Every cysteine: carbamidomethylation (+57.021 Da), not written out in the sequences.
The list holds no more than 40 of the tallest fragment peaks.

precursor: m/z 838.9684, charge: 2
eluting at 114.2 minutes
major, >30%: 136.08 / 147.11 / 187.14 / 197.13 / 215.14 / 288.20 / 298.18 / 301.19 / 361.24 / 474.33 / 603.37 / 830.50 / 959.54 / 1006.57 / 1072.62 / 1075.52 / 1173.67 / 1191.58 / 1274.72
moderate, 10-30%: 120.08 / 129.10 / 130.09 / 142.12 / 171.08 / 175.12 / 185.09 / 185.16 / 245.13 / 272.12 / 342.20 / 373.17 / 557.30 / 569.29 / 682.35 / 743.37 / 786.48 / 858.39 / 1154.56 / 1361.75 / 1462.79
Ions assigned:
ion	m/z
y1	147.11
y3	361.24
y4	474.33
y5	603.37
y7	830.50
y8	959.54
y9	1072.62
y10	1173.67
y11	1274.72
y12	1361.75
y13	1462.79
b2	215.14
y1-18	129.10
y1-17	130.09
b2-18	197.13
b3-18	298.18
a2	187.14
Peptide: LTTSTTIENIEITIK - high
Mods: none; Chemical formula: C73H129N17O27; Mass error: -1.3 ppm; Bonds covered: 11 of 14; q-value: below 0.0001; From protein: Gamma-adducin (Add3, Q9QYB5); Taxon: Mus musculus; Observed mass: 1675.922 Da; Order not shown by the fragments: L1-T2, N9-I10, T13-I14
Likely co-fragmented peptide: DGMEYPFIGEGEPHVDGEPGDLR [z=3] - y1 175.12, y2 288.20, y5 557.30, y7 743.37, y8 858.39, y11 1191.58

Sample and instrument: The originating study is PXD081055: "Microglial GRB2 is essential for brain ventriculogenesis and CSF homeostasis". The origin of the sample is Mus musculus. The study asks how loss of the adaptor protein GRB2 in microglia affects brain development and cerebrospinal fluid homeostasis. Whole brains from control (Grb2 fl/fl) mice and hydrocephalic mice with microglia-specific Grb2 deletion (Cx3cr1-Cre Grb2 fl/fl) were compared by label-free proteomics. The sample: material: whole brain; genotype: wild type (Grb2 fl/fl control). Enzyme used for proteolysis: trypsin. The instrument was Q Exactive Plus, and the fragmentation method was HCD.